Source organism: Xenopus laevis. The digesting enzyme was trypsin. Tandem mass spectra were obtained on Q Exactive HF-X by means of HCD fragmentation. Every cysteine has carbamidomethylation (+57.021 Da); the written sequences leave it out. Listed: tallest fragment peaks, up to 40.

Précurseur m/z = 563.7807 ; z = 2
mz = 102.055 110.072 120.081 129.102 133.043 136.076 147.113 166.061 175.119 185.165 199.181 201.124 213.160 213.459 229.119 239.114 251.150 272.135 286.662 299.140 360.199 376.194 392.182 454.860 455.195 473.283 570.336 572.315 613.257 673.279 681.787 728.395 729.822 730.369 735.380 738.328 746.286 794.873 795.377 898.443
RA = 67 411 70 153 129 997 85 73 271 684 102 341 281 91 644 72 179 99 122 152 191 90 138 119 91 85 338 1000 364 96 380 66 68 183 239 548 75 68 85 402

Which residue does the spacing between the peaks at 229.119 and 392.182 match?
Subtraction gives 163.063, which matches the residue mass of tyrosine (Y) (163.063).

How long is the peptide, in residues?
10 amino acid residues.

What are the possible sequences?
VEYYPVSGGR (firm)

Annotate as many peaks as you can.
m/z 102.055: E immonium
m/z 136.076: Y immonium
m/z 175.119: y(1)
m/z 201.124: a(2)
m/z 229.119: b(2)
m/z 272.135: y(3)-NH3
m/z 286.662: y(6)^2
m/z 376.194: y(4)
m/z 392.182: b(3)
m/z 572.315: y(6)
m/z 735.380: y(7)
m/z 898.443: y(8)

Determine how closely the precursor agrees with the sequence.
Calc. m/z 563.7800, error +1.2 ppm.

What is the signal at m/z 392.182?
What appears at m/z 392.182 is b(3), namely the first 3 residues (VEY), charge 1+.

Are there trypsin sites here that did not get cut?
There are none.